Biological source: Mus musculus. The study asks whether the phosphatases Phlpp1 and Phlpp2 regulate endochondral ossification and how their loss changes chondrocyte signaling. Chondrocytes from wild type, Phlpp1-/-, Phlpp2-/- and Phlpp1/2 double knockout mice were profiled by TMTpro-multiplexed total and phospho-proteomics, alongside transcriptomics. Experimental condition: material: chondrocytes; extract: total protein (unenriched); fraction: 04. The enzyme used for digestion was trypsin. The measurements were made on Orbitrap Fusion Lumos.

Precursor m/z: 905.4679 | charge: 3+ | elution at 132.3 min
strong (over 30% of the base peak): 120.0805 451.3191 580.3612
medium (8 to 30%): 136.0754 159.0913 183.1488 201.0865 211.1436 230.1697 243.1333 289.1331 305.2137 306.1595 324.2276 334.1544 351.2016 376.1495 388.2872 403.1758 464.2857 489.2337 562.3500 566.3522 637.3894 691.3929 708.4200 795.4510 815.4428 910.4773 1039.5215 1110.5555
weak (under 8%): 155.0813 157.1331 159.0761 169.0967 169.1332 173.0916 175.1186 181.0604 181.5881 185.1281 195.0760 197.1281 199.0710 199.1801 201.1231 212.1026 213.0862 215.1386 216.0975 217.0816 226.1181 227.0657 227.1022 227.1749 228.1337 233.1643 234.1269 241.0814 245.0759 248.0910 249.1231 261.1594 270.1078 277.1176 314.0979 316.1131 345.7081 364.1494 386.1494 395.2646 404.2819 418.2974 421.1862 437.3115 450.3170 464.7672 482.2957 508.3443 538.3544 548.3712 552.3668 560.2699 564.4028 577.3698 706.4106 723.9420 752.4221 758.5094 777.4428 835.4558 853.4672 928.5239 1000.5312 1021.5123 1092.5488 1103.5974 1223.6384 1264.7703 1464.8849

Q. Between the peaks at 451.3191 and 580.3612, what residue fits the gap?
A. The gap equals 129.0421 and corresponds to glutamate (E), which has a residue mass of 129.0426.

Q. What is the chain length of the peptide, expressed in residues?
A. Residue count: 21.

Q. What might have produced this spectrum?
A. WFSAPLLLEASEFLAEDSQEK[+304.2071] (prob. 0.99)

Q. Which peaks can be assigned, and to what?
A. 451.3191 y1 | 580.3612 y2 | 120.0805 immonium F | 324.2276 int. PLL | 159.0913 immonium W | 795.4510 y4 | 306.1595 a2 | 910.4773 y5 | 305.2137 intact tag | 211.1436 int. PL | 1110.5555 y7 | 566.3522 int. PLLLE | 708.4200 y3 | 562.3500 y2-H2O | 183.1488 int. PL-CO | 637.3894 int. PLLLEA | 201.0865 int. EA | 1039.5215 y6 | 815.4428 b7 | 334.1544 b2 | 691.3929 y3-NH3 | 403.1758 b3-H2O | 243.1333 int. LE | 437.3115 int. PLLL | 217.0816 int. SE | 199.0710 int. SE-H2O | 421.1862 b3 | 227.1749 int. LL | 216.0975 int. SQ | 928.5239 b8 | 261.1594 int. FL | 277.1176 int. EF | 185.1281 int. LA | 364.1494 int. SEF | 316.1131 int. AED | 199.1801 int. LL-CO | 345.7081 y3-H2O^2+ | 1223.6384 y8 | 395.2646 int. APLL | 777.4428 y4-H2O | 173.0916 int. EA-CO | 1021.5123 y6-H2O | 227.0657 int. ED-H2O | 233.1643 int. FL-CO | 249.1231 int. EF-CO | 245.0759 int. ED | 215.1386 int. LE-CO | 169.0967 int. AP | 1092.5488 y7-H2O | 157.1331 int. LA-CO | 159.0761 int. SA

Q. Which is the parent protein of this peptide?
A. UDP-glucose:glycoprotein glucosyltransferase 1 (Uggt1, Q6P5E4), residues 55 to 75.

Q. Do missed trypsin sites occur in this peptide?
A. No missed sites.

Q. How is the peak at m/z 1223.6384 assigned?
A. Ion y8 is the peak at m/z 1223.6384: the last 8 residues (LAEDSQEK), charge 1+.

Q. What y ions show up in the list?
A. y1, y2, y3, y4, y5, y6, y7 and y8.